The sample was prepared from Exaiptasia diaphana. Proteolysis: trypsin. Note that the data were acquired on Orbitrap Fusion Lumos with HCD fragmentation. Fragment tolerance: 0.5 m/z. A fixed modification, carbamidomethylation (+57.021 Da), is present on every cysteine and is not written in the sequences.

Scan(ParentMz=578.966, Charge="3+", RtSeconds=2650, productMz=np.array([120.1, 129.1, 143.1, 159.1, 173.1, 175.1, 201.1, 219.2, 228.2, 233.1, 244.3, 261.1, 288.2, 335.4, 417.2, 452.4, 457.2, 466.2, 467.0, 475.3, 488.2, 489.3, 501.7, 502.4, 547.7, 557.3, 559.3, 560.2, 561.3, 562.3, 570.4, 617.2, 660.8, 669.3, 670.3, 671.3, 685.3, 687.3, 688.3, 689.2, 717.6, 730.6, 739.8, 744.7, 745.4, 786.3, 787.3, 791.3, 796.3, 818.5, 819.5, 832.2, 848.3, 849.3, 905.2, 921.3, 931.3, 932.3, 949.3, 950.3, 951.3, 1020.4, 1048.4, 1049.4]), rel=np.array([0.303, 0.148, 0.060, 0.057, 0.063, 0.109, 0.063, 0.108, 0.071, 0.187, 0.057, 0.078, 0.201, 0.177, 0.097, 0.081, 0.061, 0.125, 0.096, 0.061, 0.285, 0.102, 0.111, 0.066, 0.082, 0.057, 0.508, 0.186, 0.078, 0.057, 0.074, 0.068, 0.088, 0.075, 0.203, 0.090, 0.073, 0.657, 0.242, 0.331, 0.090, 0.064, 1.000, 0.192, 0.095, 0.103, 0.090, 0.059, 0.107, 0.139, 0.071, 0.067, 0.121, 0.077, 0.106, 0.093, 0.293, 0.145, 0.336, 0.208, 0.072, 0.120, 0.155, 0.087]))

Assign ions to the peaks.
175.1 = y1, 288.2 = y2, 417.2 = y3, 488.2 = y4, 559.3 = y5, 687.3 = y6, 786.3 = y7, 818.5 = y15^2, 791.3 = b7, 848.3 = b8, 949.3 = b9, 475.3 = b9^2, 1048.4 = b10, 669.3 = y6-H2O, 670.3 = y6-NH3, 466.2 = b9-H2O^2, 219.2 = a2, 120.1 = Imm-F, 489.3 = y4 M+1, 560.2 = y5 M+1, 671.3 = y6-NH3 M+1, 688.3 = y6 M+1, 849.3 = b8 M+1, 950.3 = b9 M+1, 1049.4 = b10 M+1

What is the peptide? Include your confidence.
VFDRDGTGTVQAAELR
Estimated confidence: high, 99%